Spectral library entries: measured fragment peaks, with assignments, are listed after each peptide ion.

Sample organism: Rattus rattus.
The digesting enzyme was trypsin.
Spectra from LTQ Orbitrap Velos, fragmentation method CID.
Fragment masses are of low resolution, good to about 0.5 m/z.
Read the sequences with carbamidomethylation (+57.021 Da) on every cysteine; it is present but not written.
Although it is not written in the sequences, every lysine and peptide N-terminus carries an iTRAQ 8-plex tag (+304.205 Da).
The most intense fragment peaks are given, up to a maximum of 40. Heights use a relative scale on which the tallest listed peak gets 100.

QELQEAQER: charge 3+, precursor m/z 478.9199
175.14; I=5 y1
242.23; I=7
258.19; I=7
272.28; I=13
281.75; I=14 b2++
304.31; I=14 y2
305.32; I=7
316.98; I=6 y5++
329.40; I=7
338.39; I=42 b3++
346.68; I=5
371.54; I=20
372.37; I=8
380.92; I=23 y6++
389.95; I=9
402.38; I=26 b4++
432.34; I=24 y3
433.38; I=41 b1
434.36; I=8 b1 isotope
437.47; I=13 y7++
451.45; I=8
502.15; I=18 y8++ or b6++
503.25; I=54 y4
504.29; I=9 y4 isotope
519.34; I=6
561.53; I=8
562.34; I=100 b2
563.35; I=15 b2 isotope
566.21; I=7
582.41; I=9
590.42; I=13
630.98; I=7 b8++
632.37; I=74 y5
633.36; I=15 y5 isotope
675.47; I=37 b3
676.48; I=9 b3 isotope
743.43; I=9 y6-NH3
760.46; I=55 y6
761.45; I=19 y6 isotope
803.52; I=10 b4
P(correct): 0.99

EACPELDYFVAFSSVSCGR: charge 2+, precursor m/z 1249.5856
433.32; I=6
434.28; I=100 b1
435.27; I=13 b1 isotope
479.22; I=6 y4
505.28; I=22 b2
574.30; I=15
637.36; I=11 a3
665.37; I=28 y6 or b3
666.38; I=8
752.43; I=12 y7
891.51; I=12 b5
899.52; I=12 y8
900.49; I=6 y8 isotope
970.53; I=25 y9
971.54; I=15 y9 isotope
1069.60; I=12 y10
1070.60; I=7 y10 isotope
1119.61; I=38 b7
1120.60; I=22 b7 isotope
1121.57; I=8
1216.65; I=13 y11
1217.61; I=9 y11 isotope
1282.67; I=7 b8
1379.69; I=43 y12
1380.70; I=36 y12 isotope
1381.71; I=18
1429.73; I=10 b9
1430.71; I=7 b9 isotope
1494.73; I=13 y13
1495.70; I=12 y13 isotope
1528.79; I=11 b10
1529.78; I=10 b10 isotope
1607.86; I=8 y14
1608.86; I=7 y14 isotope
1833.93; I=33 y16
1834.93; I=41 y16 isotope
1835.94; I=23
1836.93; I=8
1994.05; I=7 y17
1994.96; I=8 y17 isotope
P(correct): 0.99

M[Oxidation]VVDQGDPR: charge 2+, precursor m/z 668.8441
188.15; I=1
189.27; I=1
195.08; I=2
201.28; I=1
213.20; I=2
219.28; I=2
220.30; I=1
254.23; I=5 y2-H2O
255.24; I=4
272.27; I=100 y2
273.25; I=10
348.25; I=5
349.29; I=4
376.36; I=4
377.30; I=8
452.27; I=2 b1
536.37; I=1
551.42; I=2 b2
552.36; I=6
553.42; I=1
554.39; I=1
572.36; I=9 y5
573.40; I=3 y5 isotope
586.51; I=2
593.48; I=4
594.48; I=1
624.62; I=1
625.42; I=2
633.38; I=2
637.14; I=7
638.00; I=1
701.50; I=4
765.55; I=8 b4
766.54; I=3 b4 isotope
1001.63; I=12
1002.63; I=6
1064.82; I=3
1065.65; I=46 b7
1066.63; I=21 b7 isotope
1067.61; I=4
P(correct): 0.98

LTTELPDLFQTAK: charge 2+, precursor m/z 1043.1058
418.36; I=28 b1
451.39; I=21 y1
501.47; I=9 b2-H2O
522.35; I=10 y2
623.45; I=9 y3
721.61; I=9 a4
731.53; I=16 b4-H2O
749.53; I=72 b4
750.51; I=17 b4 isotope
834.68; I=13 y12++ or a5
862.61; I=89 b5
863.63; I=27 b5 isotope
898.66; I=12 y5
1011.72; I=39 y6
1012.69; I=13 y6 isotope
1074.67; I=29 b7
1075.66; I=12 b7 isotope
1187.75; I=18 b8
1206.70; I=14 y8-NH3
1223.71; I=100 y8
1224.72; I=48 y8 isotope
1334.77; I=15 b9
1335.76; I=11 b9 isotope
1336.77; I=27 y9
1337.78; I=14 y9 isotope
1462.81; I=14 b10
1465.91; I=9 y10
1566.83; I=13 y11
1567.82; I=10 y11 isotope
1616.85; I=9 b12-H2O
1634.82; I=9 b12
1667.87; I=33 y12
1668.89; I=28 y12 isotope
1763.05; I=8
1780.12; I=12
1781.01; I=52
1782.00; I=48
1865.24; I=8
1867.12; I=14
1868.11; I=10
P(correct): 0.99